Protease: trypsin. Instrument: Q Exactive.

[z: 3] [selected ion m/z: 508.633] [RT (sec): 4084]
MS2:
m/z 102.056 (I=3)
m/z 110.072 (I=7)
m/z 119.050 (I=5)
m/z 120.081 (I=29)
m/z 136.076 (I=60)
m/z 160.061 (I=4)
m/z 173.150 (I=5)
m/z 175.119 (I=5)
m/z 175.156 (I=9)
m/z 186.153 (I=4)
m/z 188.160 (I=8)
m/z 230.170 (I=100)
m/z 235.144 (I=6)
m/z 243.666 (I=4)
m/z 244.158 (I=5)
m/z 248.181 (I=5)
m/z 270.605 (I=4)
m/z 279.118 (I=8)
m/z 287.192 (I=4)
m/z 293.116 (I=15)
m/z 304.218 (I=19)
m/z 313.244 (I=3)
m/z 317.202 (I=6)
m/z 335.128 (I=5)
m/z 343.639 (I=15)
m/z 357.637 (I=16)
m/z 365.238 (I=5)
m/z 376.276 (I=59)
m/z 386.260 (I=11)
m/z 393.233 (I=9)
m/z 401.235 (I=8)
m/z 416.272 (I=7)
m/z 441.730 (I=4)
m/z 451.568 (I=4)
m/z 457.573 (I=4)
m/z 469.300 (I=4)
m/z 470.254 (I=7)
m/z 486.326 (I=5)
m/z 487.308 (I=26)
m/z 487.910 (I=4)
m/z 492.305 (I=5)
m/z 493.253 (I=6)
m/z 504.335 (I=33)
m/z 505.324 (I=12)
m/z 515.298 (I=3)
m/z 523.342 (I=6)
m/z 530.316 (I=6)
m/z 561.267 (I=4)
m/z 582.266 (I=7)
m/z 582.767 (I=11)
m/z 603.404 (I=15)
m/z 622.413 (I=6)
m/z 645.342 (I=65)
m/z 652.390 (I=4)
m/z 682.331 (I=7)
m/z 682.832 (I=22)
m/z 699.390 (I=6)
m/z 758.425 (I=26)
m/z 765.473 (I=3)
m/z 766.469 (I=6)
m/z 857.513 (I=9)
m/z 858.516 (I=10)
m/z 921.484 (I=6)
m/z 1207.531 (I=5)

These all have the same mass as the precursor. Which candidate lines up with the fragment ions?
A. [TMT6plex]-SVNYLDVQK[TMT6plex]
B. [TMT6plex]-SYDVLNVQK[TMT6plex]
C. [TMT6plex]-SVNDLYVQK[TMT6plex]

C

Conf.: 99%
Interpreted peaks:
376.28	y1
504.34	y2
603.40	y3
766.47	y4
317.20	b1
416.27	b2
530.32	b3
645.34	b4
758.43	b5
921.48	b6
486.33	y2-H2O
487.31	y2-NH3
244.16	y2-NH3++
136.08	imm Y
230.17	cleaved tag